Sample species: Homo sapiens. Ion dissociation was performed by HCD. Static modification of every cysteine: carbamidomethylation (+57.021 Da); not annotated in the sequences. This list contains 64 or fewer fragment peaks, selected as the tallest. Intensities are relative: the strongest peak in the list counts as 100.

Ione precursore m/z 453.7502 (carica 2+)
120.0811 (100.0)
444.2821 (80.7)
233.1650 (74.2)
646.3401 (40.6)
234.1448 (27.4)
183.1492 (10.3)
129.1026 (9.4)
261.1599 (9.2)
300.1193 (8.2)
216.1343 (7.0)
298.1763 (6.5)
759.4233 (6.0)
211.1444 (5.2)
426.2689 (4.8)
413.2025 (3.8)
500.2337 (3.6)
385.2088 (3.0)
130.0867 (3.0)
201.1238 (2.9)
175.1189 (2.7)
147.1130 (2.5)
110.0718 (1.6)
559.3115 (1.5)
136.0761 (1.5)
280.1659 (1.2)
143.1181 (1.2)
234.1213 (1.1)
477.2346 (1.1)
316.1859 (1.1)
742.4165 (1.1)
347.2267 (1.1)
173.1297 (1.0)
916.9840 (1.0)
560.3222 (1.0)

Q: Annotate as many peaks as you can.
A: F immonium (120.0811); y(4) (444.2821); a(2) (233.1650); y(6) (646.3401); y(2) (234.1448); internal PI-CO (183.1492); y(1)-H2O (129.1026); b(2) (261.1599); internal SDP (300.1193); y(2)-H2O (216.1343); internal PIS (298.1763); y(7) (759.4233); internal PI (211.1444); y(4)-H2O (426.2689); internal LSDP (413.2025); y(1)-NH3 (130.0867); internal LS (201.1238); y(1) (147.1130); y(5) (559.3115); internal PIS-H2O (280.1659); y(3) (347.2267); internal LS-CO (173.1297)

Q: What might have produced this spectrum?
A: FLSDPISK - 0.99

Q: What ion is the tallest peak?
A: The ion at m/z 120.0811 is F immonium, corresponding to the immonium ion of phenylalanine.

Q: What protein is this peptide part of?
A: TraB domain-containing protein (TRABD, Q9H4I3), residues 218 to 225.

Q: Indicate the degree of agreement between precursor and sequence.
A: The deviation from the calculated m/z of 453.7502 is 0.0 ppm.